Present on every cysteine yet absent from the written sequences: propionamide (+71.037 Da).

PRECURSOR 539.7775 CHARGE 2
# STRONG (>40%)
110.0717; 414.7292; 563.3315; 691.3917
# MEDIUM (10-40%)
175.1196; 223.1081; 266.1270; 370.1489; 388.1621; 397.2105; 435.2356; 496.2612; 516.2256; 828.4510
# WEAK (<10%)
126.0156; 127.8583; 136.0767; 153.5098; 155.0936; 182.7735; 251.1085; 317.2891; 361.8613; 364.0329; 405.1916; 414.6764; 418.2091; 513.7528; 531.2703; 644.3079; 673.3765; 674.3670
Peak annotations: y(1) +R 175.1196, y(3) +PY 435.2356, y(4) +K 563.3315, y(5) +Q 691.3917, y(6) +H 828.4510, y(6)(2+) 414.7292, y(7)(2+) +Y 496.2612, b(3) +SYH 388.1621, b(4) +Q 516.2256, y(3)-NH3 418.2091, y(5)-NH3 674.3670, b(3)-H2O 370.1489, a(2) 223.1081, int HQ 266.1270, imm(H) 110.0717, imm(Y) 136.0767
Sequences that fit:
1) SYHQKPYR	99%
Molecular formula: C49H71N15O13 | Bonds covered: 6 of 7 | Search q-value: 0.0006 | Termini: one end was not made by the enzyme

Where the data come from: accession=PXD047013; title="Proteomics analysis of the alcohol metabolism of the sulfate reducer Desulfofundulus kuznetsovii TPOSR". organism=Desulfofundulus sp. TPOSR. Conditions of this sample: strain: TPOSR (DSM 110707); genome: GCF_011393055.1; material: cells; treatment: lactate (20 mM) as electron donor; time: mid-exponential phase. Proteins were digested with trypsin. Recorded with HCD fragmentation (instrument: Orbitrap Exploris 480).